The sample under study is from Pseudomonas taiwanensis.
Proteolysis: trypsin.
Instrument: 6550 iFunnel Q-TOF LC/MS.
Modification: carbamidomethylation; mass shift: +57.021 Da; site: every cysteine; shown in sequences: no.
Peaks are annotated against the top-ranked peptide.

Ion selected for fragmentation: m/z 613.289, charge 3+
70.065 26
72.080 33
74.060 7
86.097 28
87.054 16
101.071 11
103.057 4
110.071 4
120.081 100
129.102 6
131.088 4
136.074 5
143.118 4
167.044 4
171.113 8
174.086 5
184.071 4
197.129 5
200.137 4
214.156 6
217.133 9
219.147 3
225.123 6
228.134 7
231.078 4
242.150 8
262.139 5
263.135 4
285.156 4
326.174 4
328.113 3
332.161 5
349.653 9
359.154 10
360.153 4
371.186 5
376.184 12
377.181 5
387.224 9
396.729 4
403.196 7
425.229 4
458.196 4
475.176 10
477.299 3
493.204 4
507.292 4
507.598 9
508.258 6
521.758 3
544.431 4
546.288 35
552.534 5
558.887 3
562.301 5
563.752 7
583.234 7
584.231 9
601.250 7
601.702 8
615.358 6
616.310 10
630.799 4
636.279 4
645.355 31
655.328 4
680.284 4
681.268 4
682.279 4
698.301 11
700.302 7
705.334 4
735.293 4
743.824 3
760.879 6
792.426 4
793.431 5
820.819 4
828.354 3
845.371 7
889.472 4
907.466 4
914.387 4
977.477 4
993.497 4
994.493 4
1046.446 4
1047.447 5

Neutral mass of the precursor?
The expression (m/z − 1.00728) × 3 evaluates to 1836.845 Da.

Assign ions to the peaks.
imm F = 120.081 | y5 = 546.288 | imm V = 72.080 | y6 = 645.355 | imm L/I = 86.097 | imm P = 70.065 | imm N = 87.054 | y3 = 376.184 | a1 = 101.071 | b6 = 698.301 | y3-NH3 = 359.154 | b5-NH3 = 584.231 | int. VA = 171.113 | b2 = 242.150 | b5 = 601.250 | y1++ = 74.060 | b7 = 845.371 | b5-H2O = 583.234 | b2-NH3 = 225.123 | a2 = 214.156 | y1-H2O = 129.102 | int. PFS = 332.161 | b3 = 371.186 | y2 = 262.139 | int. VA-CO = 143.118 | int. DPF = 360.153 | y9 iso1 = 994.493 | b9 = 1046.446 | b6-H2O = 680.284 | int. AVN = 285.156 | y7 = 792.426 | y9 = 993.497 | b8-H2O = 914.387 | b6-NH3 = 681.268 | b7-NH3 = 828.354 | int. DDP = 328.113

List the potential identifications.
  QLEDDPFSNFVAVNDK (very high)

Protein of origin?
30S ribosomal protein S1 (rpsA, A0ABR6V6Z3), residues 435 to 450.

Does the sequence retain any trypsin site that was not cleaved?
No missed cleavages.

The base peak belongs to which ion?
m/z 120.081 is identified as imm F, representing the immonium ion of phenylalanine.